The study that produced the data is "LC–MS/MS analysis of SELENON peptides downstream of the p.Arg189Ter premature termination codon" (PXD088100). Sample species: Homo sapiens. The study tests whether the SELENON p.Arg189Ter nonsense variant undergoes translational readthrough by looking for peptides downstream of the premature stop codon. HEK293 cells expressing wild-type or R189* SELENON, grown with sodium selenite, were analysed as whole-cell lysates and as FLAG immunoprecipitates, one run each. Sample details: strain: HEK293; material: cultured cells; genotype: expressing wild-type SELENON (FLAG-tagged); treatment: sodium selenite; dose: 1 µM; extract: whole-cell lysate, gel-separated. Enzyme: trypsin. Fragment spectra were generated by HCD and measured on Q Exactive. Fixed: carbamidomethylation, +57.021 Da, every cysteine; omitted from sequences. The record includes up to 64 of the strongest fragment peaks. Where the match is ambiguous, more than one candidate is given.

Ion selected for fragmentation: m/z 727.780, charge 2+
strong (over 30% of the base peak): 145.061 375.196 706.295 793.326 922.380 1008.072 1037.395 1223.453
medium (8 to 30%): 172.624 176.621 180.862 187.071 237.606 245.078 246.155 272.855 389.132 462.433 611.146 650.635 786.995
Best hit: SGSGEDESSEDEAR
Probability correct: 0.99
Alternative assignments: n/a
PTMs: none
Intensity explained: 51%
Bond coverage: 7 of 13
Species: Homo sapiens
Measured neutral mass: 1453.545 Da
Assigned peaks: y2 at 246.155, y3 at 375.196, y6 at 706.295, y7 at 793.326, y9 at 1037.395, y11 at 1223.453, b2 at 145.061, int. GE at 187.071